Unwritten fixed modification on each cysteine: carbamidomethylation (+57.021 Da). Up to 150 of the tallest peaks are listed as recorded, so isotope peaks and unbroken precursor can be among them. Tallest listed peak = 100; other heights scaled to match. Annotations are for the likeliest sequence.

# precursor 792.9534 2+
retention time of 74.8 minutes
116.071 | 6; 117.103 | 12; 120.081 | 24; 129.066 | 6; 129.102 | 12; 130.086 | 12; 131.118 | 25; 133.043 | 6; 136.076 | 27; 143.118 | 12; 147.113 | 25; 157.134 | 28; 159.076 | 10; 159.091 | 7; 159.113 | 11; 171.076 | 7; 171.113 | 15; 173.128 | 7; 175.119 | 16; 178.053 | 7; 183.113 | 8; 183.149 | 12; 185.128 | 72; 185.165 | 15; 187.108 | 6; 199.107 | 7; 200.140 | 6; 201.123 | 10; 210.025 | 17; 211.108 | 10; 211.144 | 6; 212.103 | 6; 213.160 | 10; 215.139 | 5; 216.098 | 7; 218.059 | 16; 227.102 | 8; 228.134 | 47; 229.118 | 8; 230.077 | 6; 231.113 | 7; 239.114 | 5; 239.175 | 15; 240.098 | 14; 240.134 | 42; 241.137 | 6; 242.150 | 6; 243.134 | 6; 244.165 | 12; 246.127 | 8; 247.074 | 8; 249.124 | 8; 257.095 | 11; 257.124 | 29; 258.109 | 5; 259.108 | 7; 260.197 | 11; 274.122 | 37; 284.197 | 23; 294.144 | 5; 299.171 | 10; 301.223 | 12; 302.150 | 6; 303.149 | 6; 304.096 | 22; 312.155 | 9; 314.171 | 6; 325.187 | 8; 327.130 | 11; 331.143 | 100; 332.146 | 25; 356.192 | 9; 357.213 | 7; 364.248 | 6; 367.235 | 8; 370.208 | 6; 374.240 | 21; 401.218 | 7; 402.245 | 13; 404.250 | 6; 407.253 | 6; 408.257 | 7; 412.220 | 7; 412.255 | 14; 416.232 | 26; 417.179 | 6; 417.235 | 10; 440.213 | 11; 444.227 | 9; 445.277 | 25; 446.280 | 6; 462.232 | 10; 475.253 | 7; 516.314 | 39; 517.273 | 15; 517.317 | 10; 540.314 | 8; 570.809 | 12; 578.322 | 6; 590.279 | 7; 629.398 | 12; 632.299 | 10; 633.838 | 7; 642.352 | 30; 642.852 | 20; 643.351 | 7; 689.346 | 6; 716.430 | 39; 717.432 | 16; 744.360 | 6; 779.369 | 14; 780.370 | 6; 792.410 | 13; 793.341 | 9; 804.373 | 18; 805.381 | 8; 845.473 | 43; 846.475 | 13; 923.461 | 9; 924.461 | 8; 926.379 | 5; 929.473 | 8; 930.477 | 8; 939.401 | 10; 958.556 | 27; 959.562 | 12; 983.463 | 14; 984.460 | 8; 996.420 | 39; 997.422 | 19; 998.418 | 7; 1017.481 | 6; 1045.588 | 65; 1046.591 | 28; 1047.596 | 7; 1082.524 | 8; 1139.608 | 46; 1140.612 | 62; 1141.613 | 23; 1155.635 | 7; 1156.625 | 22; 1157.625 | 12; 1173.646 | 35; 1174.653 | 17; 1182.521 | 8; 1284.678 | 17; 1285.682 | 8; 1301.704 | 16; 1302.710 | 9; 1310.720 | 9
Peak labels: {"147.113": "y1+ +K", "260.197": "y2+ +I", "374.240": "y3+ +N", "445.277": "y4+ +A", "516.314": "y5+ +A", "629.398": "y6+ +I", "716.430": "y7+ +S", "845.473": "y8+ +E", "958.556": "y9+ +L", "1045.588": "y10+ +S", "1173.646": "y11+ +Q", "1301.704": "y12+ +Q", "185.128": "b2+ +LA", "284.197": "b3+ +V", "412.255": "b4+ +Q", "540.314": "b5+ +Q", "129.102": "y1-H2O+", "130.086": "y1-NH3+", "357.213": "y3-NH3+", "1155.635": "y11-H2O+", "1156.625": "y11-NH3+", "578.322": "y11-H2O++", "1284.678": "y12-NH3+", "642.352": "y12-H2O++", "157.134": "a2+", "257.124": "int(AAN)", "299.171": "int(AVQ)", "356.192": "int(VQQ)", "370.208": "int(IAAN)", "446.280": "y4+ isotope", "517.317": "y5+ isotope", "642.852": "y12-H2O++ isotope", "643.351": "y12-H2O++ 2nd isotope", "717.432": "y7+ isotope", "846.475": "y8+ isotope", "959.562": "y9+ isotope", "1046.591": "y10+ isotope", "1047.596": "y10+ 2nd isotope", "1157.625": "y11-NH3+ isotope", "1174.653": "y11+ isotope", "1285.682": "y12-NH3+ isotope", "1302.710": "y12+ isotope"}
Likeliest peptide: LAVQQSLESIAANIK
Confidence: 99%
Modified residues: none; Formula: C69H121N19O23; Intensity explained: 38%; Backbone bonds with an ion: 13 of 14; Protein match: Aminopeptidase (PLOB_00050145, A0ABN8Q1J9); Species: Porites lobata; Order taken from the database: L1-A2

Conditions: The sample originates from Porites lobata. Recorded for this sample: material: coral fragment; extract: host S9 post-mitochondrial protein fraction, tryptic digest. Proteins were proteolysed with trypsin. Data were collected with HCD fragmentation on Q Exactive.